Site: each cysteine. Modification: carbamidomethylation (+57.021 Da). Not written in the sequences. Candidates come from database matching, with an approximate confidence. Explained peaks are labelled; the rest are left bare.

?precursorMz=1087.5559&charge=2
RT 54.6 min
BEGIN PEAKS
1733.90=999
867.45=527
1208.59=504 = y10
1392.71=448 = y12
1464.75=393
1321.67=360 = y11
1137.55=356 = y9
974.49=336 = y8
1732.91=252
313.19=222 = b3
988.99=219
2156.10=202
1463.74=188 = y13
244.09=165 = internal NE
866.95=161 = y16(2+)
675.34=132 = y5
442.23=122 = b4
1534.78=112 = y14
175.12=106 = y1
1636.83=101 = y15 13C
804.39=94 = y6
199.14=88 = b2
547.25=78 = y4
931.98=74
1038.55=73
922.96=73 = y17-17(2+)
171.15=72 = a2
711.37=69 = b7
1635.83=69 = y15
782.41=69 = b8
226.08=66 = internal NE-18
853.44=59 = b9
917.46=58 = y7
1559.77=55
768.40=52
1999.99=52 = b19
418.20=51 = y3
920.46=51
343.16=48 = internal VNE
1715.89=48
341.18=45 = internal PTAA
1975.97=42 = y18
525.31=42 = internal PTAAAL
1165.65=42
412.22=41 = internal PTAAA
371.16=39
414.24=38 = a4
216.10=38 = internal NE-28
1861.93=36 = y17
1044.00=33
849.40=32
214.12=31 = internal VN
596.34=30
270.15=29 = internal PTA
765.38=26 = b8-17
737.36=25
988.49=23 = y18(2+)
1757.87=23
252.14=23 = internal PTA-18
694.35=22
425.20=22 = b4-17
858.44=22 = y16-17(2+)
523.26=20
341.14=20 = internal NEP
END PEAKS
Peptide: VVNEPTAAALAYGLEKEQDR, 99%
PTMs: none
Chemical formula: C94H152N26O33
Mass error: -2.0 ppm
Intensity explained: 60%
Backbone bonds with an ion: 17 of 19
Protein: Iron-sulfur cluster biogenesis chaperone, mitochondrial (SMACR_03781, A0A8S8ZHR6)
Measured neutral mass: 2173.097 Da
Order not shown by the fragments: Q18-D19

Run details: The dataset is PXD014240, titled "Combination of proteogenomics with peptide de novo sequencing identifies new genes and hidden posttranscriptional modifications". organism=Sordaria macrospora. Recorded for this sample: strain: R19027 (wild type); genotype: wild type; genome: PRJNA391581; material: mycelium; time: 7 days; medium: BMM liquid medium; method: trypsin digestion, pH 8. Enzymatic digestion was performed using trypsin.